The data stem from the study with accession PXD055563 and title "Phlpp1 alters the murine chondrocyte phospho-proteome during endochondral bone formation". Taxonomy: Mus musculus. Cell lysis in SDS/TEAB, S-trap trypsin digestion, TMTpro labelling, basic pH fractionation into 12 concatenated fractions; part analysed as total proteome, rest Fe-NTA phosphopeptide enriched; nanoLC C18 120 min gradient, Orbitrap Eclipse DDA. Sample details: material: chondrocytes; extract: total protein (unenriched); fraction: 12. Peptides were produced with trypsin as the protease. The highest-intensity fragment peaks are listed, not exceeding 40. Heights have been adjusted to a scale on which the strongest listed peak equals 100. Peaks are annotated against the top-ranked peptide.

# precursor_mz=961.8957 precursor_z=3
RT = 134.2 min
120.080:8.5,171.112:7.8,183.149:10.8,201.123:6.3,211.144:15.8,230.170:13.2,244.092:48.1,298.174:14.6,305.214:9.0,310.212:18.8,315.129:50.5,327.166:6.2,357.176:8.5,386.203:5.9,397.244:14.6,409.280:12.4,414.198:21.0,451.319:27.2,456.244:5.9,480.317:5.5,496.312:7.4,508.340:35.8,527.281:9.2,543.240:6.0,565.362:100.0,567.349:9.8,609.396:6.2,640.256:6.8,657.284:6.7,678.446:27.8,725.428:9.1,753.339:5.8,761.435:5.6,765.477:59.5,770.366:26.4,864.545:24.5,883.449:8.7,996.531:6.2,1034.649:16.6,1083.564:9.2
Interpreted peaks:
451.319	y1 +K[+304.2071]
508.340	y2 +G
565.362	y3 +G
678.446	y4 +L
765.477	y5 +S
864.545	y6 +V
1034.649	y8 +GL
244.092	b2 +DQ
315.129	b3 +A
414.198	b4 +V
543.240	b5 +E
657.284	b6 +N
770.366	b7 +I
883.449	b8 +L
996.531	b9 +L
1083.564	b10 +S
480.317	y7-H2O^2
640.256	b6-NH3
753.339	b7-NH3
386.203	a4
171.112	AV internal
183.149	PL-CO internal
201.123	LS internal
211.144	PL internal
298.174	LSP internal
310.212	PLV internal
357.176	ENI internal
397.244	SPLV internal
409.280	PLVV internal
456.244	VENI internal
567.349	PLVVAS internal
305.214	whole tag
Assignment: DQAVENILLSPLVVASSLGLVSLGGK[+304.2071] [confident, 99%]
PTMs: a TMTpro tag on K26
Intensity explained: 91%
Bonds covered: 16 of 25
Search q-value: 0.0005
Protein: Serpin H1 (Serpinh1, P19324)
Residues: 60-85
Order not shown by the fragments: D1-Q2, P11-L18, G19-L20